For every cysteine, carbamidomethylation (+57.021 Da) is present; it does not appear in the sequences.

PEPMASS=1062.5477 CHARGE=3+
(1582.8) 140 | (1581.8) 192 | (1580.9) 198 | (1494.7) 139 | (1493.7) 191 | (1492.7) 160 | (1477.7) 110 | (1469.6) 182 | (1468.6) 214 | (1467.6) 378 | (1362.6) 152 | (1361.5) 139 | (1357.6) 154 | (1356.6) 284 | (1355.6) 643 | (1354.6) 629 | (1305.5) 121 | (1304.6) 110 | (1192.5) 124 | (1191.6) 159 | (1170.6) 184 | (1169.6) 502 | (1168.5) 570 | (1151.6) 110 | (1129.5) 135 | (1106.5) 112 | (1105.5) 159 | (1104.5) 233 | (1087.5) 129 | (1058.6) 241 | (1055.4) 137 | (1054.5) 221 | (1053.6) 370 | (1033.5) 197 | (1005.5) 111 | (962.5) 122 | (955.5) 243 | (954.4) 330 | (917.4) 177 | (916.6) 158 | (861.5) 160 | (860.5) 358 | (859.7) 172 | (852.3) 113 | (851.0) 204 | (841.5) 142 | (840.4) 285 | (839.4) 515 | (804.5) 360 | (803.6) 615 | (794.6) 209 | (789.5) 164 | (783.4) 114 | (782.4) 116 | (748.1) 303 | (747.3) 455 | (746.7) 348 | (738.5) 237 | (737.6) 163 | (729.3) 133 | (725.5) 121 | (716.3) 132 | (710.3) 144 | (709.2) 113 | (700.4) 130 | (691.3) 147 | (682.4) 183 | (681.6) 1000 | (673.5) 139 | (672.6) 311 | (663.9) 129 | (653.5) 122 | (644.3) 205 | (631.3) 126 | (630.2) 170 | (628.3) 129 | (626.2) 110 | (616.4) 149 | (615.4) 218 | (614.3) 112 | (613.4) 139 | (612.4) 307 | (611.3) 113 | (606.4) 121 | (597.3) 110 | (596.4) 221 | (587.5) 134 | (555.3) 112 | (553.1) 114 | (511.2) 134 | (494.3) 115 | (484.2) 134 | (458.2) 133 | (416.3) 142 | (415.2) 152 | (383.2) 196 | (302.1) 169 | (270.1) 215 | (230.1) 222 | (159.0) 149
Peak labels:
270.1 y2
383.2 y3
511.2 y4
612.4 y5
782.4 y7
839.4 y8
954.4 y9
1053.6 y10
1168.5 y11
1354.6 y12
1467.6 y13
1580.9 y14
691.3 b6
962.5 b9
1033.5 b10
1104.5 b11
596.4 b12 2+
1304.6 b13
681.6 b14 2+
1492.7 b15
747.3 b15 2+
803.6 b16 2+
916.6 b18 2+
851.0 b17-H2O 2+
1191.6 b12 or y23 2+
159.0 immonium W
613.4 y5 isotope
840.4 y8 isotope
955.5 y9 isotope
1054.5 y10 isotope
1105.5 b11 isotope
1169.6 y11 isotope
1355.6 y12 isotope
1468.6 y13 isotope
1581.8 y14 isotope
Candidate: NK(+8.01)DHGMLSAAASLGMILLWDVDGGLTQIDK(+8.01), 0.99
Modifications: a heavy SILAC label on K2 and a heavy SILAC label on K30
Formula: C126[13C]12H225N33[15N]4O44S2
Mass error: -0.6 ppm
Backbone bonds with an ion: 20 of 29
Source protein: 26S proteasome non-ATPase regulatory subunit 2 (PSMD2, Q13200)
Neutral mass: 3184.621 Da

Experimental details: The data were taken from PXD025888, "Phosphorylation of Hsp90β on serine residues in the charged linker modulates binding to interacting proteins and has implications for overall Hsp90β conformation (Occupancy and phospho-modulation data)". Taxonomy: Homo sapiens. Spectrometer: Orbitrap Fusion. The fragment scans are low resolution (about ±0.5 m/z).